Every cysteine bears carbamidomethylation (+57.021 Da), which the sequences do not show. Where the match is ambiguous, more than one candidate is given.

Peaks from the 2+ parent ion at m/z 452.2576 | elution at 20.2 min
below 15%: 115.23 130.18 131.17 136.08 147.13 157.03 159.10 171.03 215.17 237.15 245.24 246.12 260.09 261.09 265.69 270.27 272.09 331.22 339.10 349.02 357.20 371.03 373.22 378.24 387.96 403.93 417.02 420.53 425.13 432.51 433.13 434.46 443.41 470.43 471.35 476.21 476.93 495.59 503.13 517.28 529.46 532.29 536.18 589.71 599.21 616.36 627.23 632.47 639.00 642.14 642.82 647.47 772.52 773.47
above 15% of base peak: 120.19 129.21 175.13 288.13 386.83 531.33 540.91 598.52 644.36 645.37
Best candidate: MKLNEIR
Reliability: 99%
Modified residues: none; Molecular formula: C38H70N12O11S; Bonds covered: 5 of 6; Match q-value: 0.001; Neutral mass: 902.501 Da; Order not shown by the fragments: N4-E5
Fragment matches: y1+ = 175.13, b2+ = 260.09, y2-H2O+ = 270.27, y2+ = 288.13, b3+ = 373.22, y6++ = 386.83, y4+ = 531.33, y4+ isotope = 532.29, b5-NH3+ = 599.21, b5+ = 616.36, y5+ = 644.36, y5+ isotope = 645.37, y6+ = 772.52

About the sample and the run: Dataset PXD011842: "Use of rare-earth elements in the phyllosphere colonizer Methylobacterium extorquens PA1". Biological source: Methylorubrum extorquens PA1. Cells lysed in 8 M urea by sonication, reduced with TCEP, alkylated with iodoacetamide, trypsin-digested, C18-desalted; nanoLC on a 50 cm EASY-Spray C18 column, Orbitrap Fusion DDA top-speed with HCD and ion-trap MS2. The sample: strain: PA1; material: bacterial cells. Peptides were generated by digestion with trypsin. Instrument: Orbitrap Fusion (fragmentation by HCD). Fragments were measured at unit resolution, so match them within 0.5 m/z.